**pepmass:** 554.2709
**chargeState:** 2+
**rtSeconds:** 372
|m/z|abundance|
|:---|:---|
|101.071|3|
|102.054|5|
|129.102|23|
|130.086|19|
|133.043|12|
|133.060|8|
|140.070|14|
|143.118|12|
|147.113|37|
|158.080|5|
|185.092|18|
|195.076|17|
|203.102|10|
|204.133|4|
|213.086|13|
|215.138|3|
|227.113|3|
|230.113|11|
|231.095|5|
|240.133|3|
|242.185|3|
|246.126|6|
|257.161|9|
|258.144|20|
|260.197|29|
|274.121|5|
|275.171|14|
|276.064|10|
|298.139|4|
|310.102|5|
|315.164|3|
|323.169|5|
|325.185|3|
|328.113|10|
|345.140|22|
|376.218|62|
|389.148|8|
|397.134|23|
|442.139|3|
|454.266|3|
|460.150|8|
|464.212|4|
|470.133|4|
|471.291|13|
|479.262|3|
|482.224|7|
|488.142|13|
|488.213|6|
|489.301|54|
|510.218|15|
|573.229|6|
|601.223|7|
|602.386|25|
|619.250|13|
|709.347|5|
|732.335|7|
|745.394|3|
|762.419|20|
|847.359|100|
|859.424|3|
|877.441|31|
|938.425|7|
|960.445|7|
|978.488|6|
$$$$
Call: ETDC(+57.02)LLTQK (50%) / ETDC(+57.02)ILTQK (50%)
The I/L forms fit the peaks equally well.
Identified fragments, taking the likeliest candidate:
Imm-Q: 101.071
a1: 102.054
y1-18: 129.102
y1-17: 130.086
Imm-C(cam): 133.043
y1: 147.113
a2: 203.102
b2-18: 213.086
internal LT: 215.138
internal TQ: 230.113
b2: 231.095
internal C(+57.02)L-28: 246.126
y2-18: 257.161
y2-17: 258.144
internal C(+57.02)L: 274.121
y2: 275.171
internal DC(+57.02): 276.064
b3-18: 328.113
y3: 376.218
internal DC(+57.02)L: 389.148
y4-18: 471.291
b4-18: 488.142
y4: 489.301
b5-18: 601.223
y5: 602.386
y6-17: 745.394
y6: 762.419
y7-18: 859.424
y7: 877.441
y8: 978.488

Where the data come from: Protease: trypsin. Instrument used: Orbitrap Fusion Lumos.